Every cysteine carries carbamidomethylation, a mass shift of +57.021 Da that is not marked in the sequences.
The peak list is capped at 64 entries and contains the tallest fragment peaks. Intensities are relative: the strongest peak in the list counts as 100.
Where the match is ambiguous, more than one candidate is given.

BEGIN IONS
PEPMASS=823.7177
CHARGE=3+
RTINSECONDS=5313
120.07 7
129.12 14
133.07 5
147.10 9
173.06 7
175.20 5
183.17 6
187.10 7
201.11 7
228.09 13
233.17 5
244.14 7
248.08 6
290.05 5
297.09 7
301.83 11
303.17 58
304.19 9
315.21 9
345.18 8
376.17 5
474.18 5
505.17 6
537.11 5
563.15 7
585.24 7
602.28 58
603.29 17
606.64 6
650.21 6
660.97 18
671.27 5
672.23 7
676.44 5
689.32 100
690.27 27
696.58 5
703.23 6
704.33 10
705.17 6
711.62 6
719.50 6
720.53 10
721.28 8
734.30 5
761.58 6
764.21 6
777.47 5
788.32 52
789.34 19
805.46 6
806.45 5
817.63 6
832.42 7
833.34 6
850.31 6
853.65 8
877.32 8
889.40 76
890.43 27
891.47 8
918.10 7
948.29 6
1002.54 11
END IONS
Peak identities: 175.20 y1, 303.17 y2, 505.17 y4, 602.28 y5, 301.83 y5^2+, 689.32 y6, 345.18 y6^2+, 788.32 y7, 889.40 y8, 1002.54 y9, 761.58 y13^2+, 853.65 y15^2+, 918.10 y16^2+, 129.12 b2, 228.09 b3, 315.21 b4, 764.21 b7, 877.32 b8, 948.29 b9, 660.97 b12^2+, 734.30 b13^2+, 585.24 y5-NH3, 671.27 y6-H2O, 120.07 immonium F, 690.27 y6 M+1, 789.34 y7 M+1, 890.43 y8 M+1
Ranked matches:
1. AGVSCCELAEKDFLTVSPSDQR (confidence 0.99)
Calculated mass: 2468.1312 Da; Mass error: +0.0 ppm; Explained intensity: 70%; Backbone bonds with an ion: 16 of 21; Source protein: 28S rRNA (cytosine-C(5))-methyltransferase (Nsun5, Q8K4F6); Residues the ladder does not order: A1-G2, E10-D12, S19-D20

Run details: Sampled organism(s): Mus musculus. The sample: material: foetal testis; time: embryonic day 16.5; genotype: Spocd1 HA-tagged (Spocd1HA/+); treatment: benzonase; extract: anti-HA immunoprecipitation. The sample was digested using trypsin. Spectra were recorded on Orbitrap Fusion Lumos using HCD fragmentation. The fragment scans are low resolution (about ±0.5 m/z).